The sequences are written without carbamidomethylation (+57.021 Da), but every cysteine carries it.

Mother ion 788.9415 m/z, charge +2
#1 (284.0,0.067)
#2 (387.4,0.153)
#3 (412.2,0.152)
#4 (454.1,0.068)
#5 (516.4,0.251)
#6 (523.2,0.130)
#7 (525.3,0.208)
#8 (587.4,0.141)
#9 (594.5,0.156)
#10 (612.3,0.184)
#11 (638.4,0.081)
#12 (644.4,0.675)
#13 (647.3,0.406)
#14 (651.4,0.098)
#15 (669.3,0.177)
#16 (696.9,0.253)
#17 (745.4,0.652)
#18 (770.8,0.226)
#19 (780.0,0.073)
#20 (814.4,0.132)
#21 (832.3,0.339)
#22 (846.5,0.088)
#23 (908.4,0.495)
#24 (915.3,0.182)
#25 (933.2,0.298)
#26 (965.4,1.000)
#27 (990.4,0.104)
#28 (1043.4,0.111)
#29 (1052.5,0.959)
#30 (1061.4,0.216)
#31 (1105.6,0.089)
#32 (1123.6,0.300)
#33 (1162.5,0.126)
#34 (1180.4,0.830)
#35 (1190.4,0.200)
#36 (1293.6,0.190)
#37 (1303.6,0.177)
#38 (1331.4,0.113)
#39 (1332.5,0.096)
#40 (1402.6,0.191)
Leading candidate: IAVLGASGYTGAEIVR (secure)
Molecular formula: C70H117N19O22
Precursor error: +4.1 ppm
Intensity explained: 91%
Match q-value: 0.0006
Order taken from the database: I1-A2
Marked peaks: b3 = 284.0; y3 = 387.4; b5 = 454.1; y4 = 516.4; b6 = 525.3; y5 = 587.4; b7-H2O = 594.5; b7 = 612.3; y13-H2O^2 = 638.4; y6 = 644.4; y13^2 = 647.3; b8-H2O = 651.4; b8 = 669.3; y14^2 = 696.9; y7 = 745.4; precursor-H2O^2 = 780.0; b9-H2O = 814.4; b9 = 832.3; y8 = 908.4; b10 = 933.2; y9 = 965.4; b11 = 990.4; b12-H2O = 1043.4; y10 = 1052.5; b12 = 1061.4; y11-H2O = 1105.6; y11 = 1123.6; y12-H2O or a13 = 1162.5; y12 = 1180.4; b13 = 1190.4; y13 = 1293.6; b14 = 1303.6; b15 = 1402.6

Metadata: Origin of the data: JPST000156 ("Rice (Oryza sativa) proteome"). Sampled organism(s): Oryza sativa. Sample conditions: material: undifferentiated cultured cells; extract: tryptic digest; fraction: IEF fraction 4. Cleavage enzyme: trypsin. The mass spectrometer used for acquisition was LTQ Orbitrap. Fragment masses are of low resolution, good to about 0.5 m/z.